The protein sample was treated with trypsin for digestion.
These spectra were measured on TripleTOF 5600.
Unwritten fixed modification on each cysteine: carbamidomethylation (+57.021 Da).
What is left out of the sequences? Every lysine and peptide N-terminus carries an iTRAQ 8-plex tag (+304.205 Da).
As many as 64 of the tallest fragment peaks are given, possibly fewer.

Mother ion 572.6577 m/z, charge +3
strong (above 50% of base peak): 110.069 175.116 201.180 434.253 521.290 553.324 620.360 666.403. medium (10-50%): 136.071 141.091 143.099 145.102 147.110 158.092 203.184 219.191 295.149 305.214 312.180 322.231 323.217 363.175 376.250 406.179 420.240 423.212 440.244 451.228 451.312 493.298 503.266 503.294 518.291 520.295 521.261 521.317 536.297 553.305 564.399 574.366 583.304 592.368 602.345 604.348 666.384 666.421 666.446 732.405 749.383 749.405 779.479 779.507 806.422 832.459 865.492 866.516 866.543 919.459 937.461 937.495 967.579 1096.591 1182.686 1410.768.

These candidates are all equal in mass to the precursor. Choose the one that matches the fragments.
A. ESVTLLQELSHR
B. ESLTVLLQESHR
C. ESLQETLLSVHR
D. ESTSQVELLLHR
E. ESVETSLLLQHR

E, i.e. ESVETSLLLQHR.

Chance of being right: 0.99
Fragment annotation:
110.069	imm. H
158.092	y1-NH3
175.116	y1
295.149	y2-NH3
305.214	whole tag
312.180	y2
423.212	y3-NH3
434.253	b1
440.244	y3
493.298	a2
521.290	b2
536.297	y4-NH3
553.324	y4
592.368	a3
602.345	b3-H2O
620.360	b3
666.403	y5
749.405	b4
779.479	y6
866.516	y7
919.459	b6-H2O
937.461	b6
967.579	y8
1096.591	y9